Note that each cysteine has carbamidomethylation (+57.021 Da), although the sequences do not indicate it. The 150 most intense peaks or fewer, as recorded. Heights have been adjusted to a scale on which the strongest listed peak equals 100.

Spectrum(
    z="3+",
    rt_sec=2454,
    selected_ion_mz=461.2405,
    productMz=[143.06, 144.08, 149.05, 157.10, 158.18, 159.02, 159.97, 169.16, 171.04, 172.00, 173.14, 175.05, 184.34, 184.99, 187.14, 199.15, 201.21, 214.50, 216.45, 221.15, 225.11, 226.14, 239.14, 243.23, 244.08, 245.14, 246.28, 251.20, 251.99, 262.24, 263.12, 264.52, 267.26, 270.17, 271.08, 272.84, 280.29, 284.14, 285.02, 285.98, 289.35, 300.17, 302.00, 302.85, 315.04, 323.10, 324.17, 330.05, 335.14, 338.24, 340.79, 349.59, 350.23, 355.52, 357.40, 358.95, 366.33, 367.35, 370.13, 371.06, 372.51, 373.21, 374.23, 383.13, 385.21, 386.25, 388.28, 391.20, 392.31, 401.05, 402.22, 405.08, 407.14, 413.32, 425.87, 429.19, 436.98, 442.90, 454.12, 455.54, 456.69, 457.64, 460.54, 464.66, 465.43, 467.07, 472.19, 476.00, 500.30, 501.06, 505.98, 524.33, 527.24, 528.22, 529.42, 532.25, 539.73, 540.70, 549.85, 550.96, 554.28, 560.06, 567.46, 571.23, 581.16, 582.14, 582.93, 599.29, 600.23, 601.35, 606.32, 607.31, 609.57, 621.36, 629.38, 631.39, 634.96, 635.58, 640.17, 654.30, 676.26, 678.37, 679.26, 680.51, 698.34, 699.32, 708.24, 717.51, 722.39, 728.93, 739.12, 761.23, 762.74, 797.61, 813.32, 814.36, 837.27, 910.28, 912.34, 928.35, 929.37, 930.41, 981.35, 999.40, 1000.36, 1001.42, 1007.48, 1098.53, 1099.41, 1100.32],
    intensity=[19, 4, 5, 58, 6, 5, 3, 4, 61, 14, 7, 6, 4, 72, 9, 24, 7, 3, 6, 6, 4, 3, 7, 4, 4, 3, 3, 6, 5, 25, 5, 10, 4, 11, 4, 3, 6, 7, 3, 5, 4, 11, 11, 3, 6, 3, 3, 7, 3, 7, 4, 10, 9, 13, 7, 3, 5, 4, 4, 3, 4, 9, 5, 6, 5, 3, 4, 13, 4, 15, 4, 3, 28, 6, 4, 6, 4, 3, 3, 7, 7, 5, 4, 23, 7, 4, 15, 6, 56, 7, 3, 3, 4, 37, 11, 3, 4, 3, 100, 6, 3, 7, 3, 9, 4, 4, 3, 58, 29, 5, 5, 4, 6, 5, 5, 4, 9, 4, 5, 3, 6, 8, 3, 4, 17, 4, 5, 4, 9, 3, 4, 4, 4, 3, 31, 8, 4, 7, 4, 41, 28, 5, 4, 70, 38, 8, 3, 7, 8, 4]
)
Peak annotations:
  175.05 y1
  262.24 y2
  391.20 y3
  528.22 y4
  264.52 y4²⁺
  599.29 y5
  300.17 y5²⁺
  698.34 y6
  349.59 y6²⁺
  813.32 y7
  407.14 y7²⁺
  928.35 y8
  464.66 y8²⁺
  999.40 y9
  500.30 y9²⁺
  1098.53 y10
  549.85 y10²⁺
  634.96 y12²⁺
  184.99 b2
  284.14 b3
  373.21 y3-H2O
  157.10 a2 or y1-H2O
  529.42 y4 M+1
  600.23 y5 M+1
  699.32 y6 M+1
  814.36 y7 M+1
  929.37 y8 M+1
  1000.36 y9 M+1
Peptide matches:
1. IAVVADDVAHESR: 99%
PTMs: none
Monoisotopic mass: 1380.6997 Da
Bond coverage: 12 of 12
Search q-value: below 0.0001
Source protein: 2-hydroxyglutaryl-CoA dehydratase D-component (hgdB, D6GTN6)
Location: 256-268
Order not fixed by the main ion series: none

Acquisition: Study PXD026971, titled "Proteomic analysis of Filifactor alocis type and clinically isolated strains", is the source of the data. The sample was obtained from Filifactor alocis. Conditions of this sample: material: cells; medium: fastidious anaerobe agar; time: 3 days; extract: tryptic digest (PreOmics iST). Cleavage enzyme: trypsin. Fragmentation was carried out by HCD, with Orbitrap Fusion as the instrument. The fragment scans are low resolution (about ±0.5 m/z).